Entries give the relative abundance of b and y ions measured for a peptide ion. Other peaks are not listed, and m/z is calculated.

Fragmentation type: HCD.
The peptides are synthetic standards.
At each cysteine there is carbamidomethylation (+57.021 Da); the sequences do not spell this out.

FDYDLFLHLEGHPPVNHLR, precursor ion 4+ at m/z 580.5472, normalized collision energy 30
175.12 (6) = y1
263.10 (30) = b2
288.20 (1) = y2
368.22 (9) = y6^2+
416.74 (100) = y7^2+
426.17 (1) = b3
469.25 (7) = y12^3+
485.27 (1) = y8^2+
506.95 (6) = y13^3+
513.78 (5) = y9^2+
539.30 (3) = y4
541.19 (3) = b4
555.97 (9) = y14^3+
578.30 (9) = y10^2+
593.67 (12) = y15^3+
632.01 (18) = y16^3+
634.85 (15) = y11^2+
638.37 (3) = y5
654.28 (4) = b5
686.36 (41) = y17^3+
703.38 (36) = y12^2+
724.70 (25) = y18^3+
735.43 (21) = y6
759.92 (23) = y13^2+
832.48 (38) = y7
833.45 (37) = y14^2+
889.99 (7) = y15^2+
947.51 (10) = y16^2+
1026.56 (3) = y9
1155.60 (3) = y10
1268.69 (1) = y11

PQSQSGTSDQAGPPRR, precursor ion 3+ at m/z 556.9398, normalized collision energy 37
175.12 (17) = y1
226.12 (37) = b2
291.68 (4) = y5^2+
313.15 (7) = b3
391.23 (40) = y7^2+
492.25 (7) = y9^2+
528.24 (4) = b5
542.78 (7) = y10^2+
571.29 (19) = y11^2+
614.81 (43) = y12^2+
678.83 (11) = y13^2+
722.35 (100) = y14^2+
781.44 (4) = y7
786.38 (27) = y15^2+

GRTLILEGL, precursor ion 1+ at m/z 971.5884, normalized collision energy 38
214.13 (100) = b2
315.18 (64) = b3
428.26 (55) = b4
541.35 (51) = b5
654.43 (31) = b6
783.47 (79) = b7

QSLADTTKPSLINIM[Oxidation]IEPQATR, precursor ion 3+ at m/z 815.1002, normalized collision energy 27
175.12 (4) = y1
216.10 (9) = b2
276.17 (2) = y2
286.66 (5) = y5^2+
329.18 (9) = b3
347.20 (3) = y3
400.22 (4) = b4
481.24 (7) = y8^2+
515.25 (3) = b5
537.78 (7) = y9^2+
572.32 (39) = y5
594.81 (1) = y10^2+
628.35 (1) = b12^2+
685.37 (5) = b13^2+
701.36 (23) = y6
717.34 (3) = b7
741.91 (2) = b14^2+
799.93 (5) = y14^2+
814.44 (26) = y7
815.43 (100) = b15^2+
845.44 (2) = b8
863.98 (2) = y15^2+
914.50 (1) = y16^2+
961.48 (22) = y8
965.03 (2) = y17^2+
1022.54 (5) = y18^2+
1058.06 (7) = y19^2+
1074.56 (6) = y9
1114.60 (4) = y20^2+
1142.61 (2) = b11
1188.60 (7) = y10
1255.69 (3) = b12
1301.69 (2) = y11
1369.73 (3) = b13
1598.86 (3) = y14

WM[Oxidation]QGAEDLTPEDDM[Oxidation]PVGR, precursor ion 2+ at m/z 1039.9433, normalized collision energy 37
175.12 (28) = y1
232.14 (37) = y2
331.21 (5) = y3
334.12 (82) = b2
428.26 (79) = y4
462.18 (13) = b3
516.23 (4) = y9^2+
519.20 (8) = b4
575.30 (60) = y5
590.24 (7) = b5
690.32 (21) = y6
719.28 (3) = b6
805.35 (10) = y7
834.31 (3) = b7
934.39 (6) = y8
1031.45 (100) = y9
1132.49 (28) = y10
1245.58 (16) = y11
1360.60 (11) = y12
1489.65 (5) = y13
1560.68 (4) = y14

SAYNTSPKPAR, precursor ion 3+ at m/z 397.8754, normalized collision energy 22
159.08 (13) = b2
172.11 (1) = y3^2+
175.12 (1) = y1
284.68 (1) = y5^2+
322.14 (1) = b3
328.20 (1) = y6^2+
343.21 (1) = y3
378.72 (3) = y7^2+
435.74 (14) = y8^2+
471.30 (1) = y4
517.27 (100) = y9^2+
537.23 (1) = b5
552.79 (13) = y10^2+
568.36 (3) = y5
655.39 (1) = y6
756.44 (1) = y7
870.48 (1) = y8

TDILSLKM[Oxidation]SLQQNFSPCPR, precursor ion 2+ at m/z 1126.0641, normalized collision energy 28
272.17 (46) = y2
330.17 (90) = b3
443.25 (37) = b4
529.26 (100) = y4
616.29 (59) = y5
804.88 (34) = y13^2+
861.94 (39) = b15^2+
877.40 (46) = y7
904.94 (39) = y15^2+
1005.46 (33) = y8
1133.52 (56) = y9
1333.63 (71) = y11
1480.67 (38) = y12

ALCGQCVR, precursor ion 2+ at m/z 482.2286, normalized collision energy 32
175.12 (13) = y1
185.13 (15) = b2
274.19 (5) = y2
281.64 (2) = y4^2+
310.15 (1) = y5^2+
345.16 (5) = b3
390.17 (29) = y6^2+
434.22 (15) = y3
446.71 (3) = y7^2+
562.28 (12) = y4
619.30 (66) = y5
779.33 (100) = y6
892.41 (1) = y7

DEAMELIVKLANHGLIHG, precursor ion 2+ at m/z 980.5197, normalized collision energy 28
213.10 (100) = y2
316.11 (37) = b3
326.18 (27) = y3
439.27 (10) = y4
447.15 (12) = b4
496.29 (17) = y5
576.20 (39) = b5
633.35 (13) = y6
689.28 (49) = b6
692.92 (20) = y13^2+
747.39 (23) = y7
802.37 (32) = b7
817.93 (19) = b15^2+
818.43 (48) = y8
822.97 (13) = y15^2+
874.47 (21) = b16^2+
901.43 (23) = b8
931.51 (34) = y9
943.00 (72) = b17^2+
1059.61 (44) = y10
1142.61 (13) = b10
1158.67 (36) = y11
1213.65 (15) = b11

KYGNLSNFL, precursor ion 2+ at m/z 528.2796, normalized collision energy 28
132.10 (50) = y1
279.17 (42) = y2
288.66 (1) = b5^2+
292.17 (4) = b2
332.18 (4) = b6^2+
349.19 (2) = b3
389.20 (3) = b7^2+
393.21 (2) = y3
462.73 (16) = b8^2+
463.23 (20) = b4
480.25 (2) = y4
576.31 (35) = b5
593.33 (1) = y5
663.35 (16) = b6
777.39 (100) = b7
924.46 (49) = b8

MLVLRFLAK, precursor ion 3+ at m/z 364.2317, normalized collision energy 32
147.11 (100) = y1
218.15 (48) = y2
245.13 (18) = b2
317.71 (2) = y5^2+
331.23 (7) = y3
374.25 (21) = y6^2+
423.78 (49) = y7^2+
478.30 (10) = y4
480.32 (22) = y8^2+
613.39 (5) = b5
634.40 (26) = y5
747.49 (90) = y6
760.45 (1) = b6
846.56 (33) = y7

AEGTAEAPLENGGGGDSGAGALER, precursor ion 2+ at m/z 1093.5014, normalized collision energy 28
175.12 (5) = y1
201.09 (8) = b2
258.11 (3) = b3
304.16 (4) = y2
359.16 (9) = b4
417.25 (6) = y3
430.19 (8) = b5
488.28 (3) = y4
545.30 (8) = y5
559.24 (10) = b6
616.34 (3) = y6
630.27 (15) = b7
673.36 (5) = y7
727.33 (2) = b8
760.39 (21) = y8
778.87 (39) = y17^2+
814.39 (17) = y18^2+
840.41 (3) = b9
875.42 (2) = y9
878.91 (1) = y19^2+
914.43 (3) = y20^2+
932.44 (6) = y10
969.45 (4) = b10
989.46 (7) = y11
993.46 (2) = y22^2+
1046.49 (10) = y12
1083.50 (2) = b11
1103.51 (25) = y13
1140.52 (2) = b12
1217.55 (30) = y14
1311.58 (1) = b15
1346.59 (19) = y15
1459.68 (5) = y16
1556.73 (100) = y17
1627.77 (20) = y18
1756.81 (7) = y19
1827.85 (2) = y20

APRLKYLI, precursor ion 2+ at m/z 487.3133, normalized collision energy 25
132.10 (7) = y1
169.10 (1) = b2
245.19 (20) = y2
283.69 (1) = b5^2+
325.20 (2) = b3
365.22 (12) = b6^2+
421.77 (100) = b7^2+
438.28 (2) = b4
451.79 (5) = y7^2+
566.38 (24) = b5
649.43 (1) = y5
729.44 (29) = b6
805.53 (1) = y6
842.52 (10) = b7
902.58 (1) = y7